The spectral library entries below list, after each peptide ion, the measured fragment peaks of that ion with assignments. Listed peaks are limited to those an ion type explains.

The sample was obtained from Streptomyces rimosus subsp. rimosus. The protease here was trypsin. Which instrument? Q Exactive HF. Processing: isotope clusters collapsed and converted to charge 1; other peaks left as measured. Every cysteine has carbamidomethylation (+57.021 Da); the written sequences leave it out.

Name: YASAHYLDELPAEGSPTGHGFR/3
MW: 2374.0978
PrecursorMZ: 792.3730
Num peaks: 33
169.098 18 int. PA
175.120 10 y1
207.113 4 a2
245.077 3 int. DE
298.141 16 int. PAE
355.162 5 int. PAEG
358.163 3 int. LDE
379.210 6 y3
442.192 4 int. PAEGS
502.240 5 a5
522.749 5 y10++
530.236 13 b5
558.272 3 y11++
573.293 7 y5
665.303 6 a6
674.337 9 y6
693.301 16 b6
771.391 100 y7
806.386 10 b7
858.423 22 y8
915.445 62 y9
921.413 21 b8
1022.457 5 a9
1026.472 8 y10-H2O
1032.455 5 b9-H2O
1044.488 40 y10
1050.455 65 b9
1115.528 27 y11
1135.546 12 a10
1145.531 7 b10-H2O
1163.539 58 b10
1194.573 20 y12-H2O
1212.580 91 y12
Posterior probability: 99%

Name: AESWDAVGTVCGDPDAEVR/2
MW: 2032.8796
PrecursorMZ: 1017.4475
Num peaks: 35
159.092 8 imm W
173.093 3 a2
175.120 11 y1
201.088 7 b2
246.125 4 int. SW-CO
270.107 2 b3-H2O
274.120 7 int. SW
274.188 10 y2
288.119 6 b3
302.114 3 int. WD
343.163 3 int. DAVG
373.152 5 int. WDA
389.146 12 int. SWD
456.184 4 b4-H2O
460.184 8 int. SWDA
474.269 20 y4
559.252 3 y10++
571.216 8 b5-H2O
589.223 5 b5
642.256 9 b6-H2O
660.261 7 b6
669.319 2 y6-NH3
686.349 83 y6
741.319 4 b7-H2O
759.330 4 b7
858.397 11 y8
899.394 2 b9-H2O
1117.495 18 y10
1218.545 15 y11
1257.556 6 y12-H2O
1258.542 4 y12-NH3
1275.568 100 y12
1374.635 30 y13
1445.672 15 y14
1560.706 12 y15
Posterior probability: 99%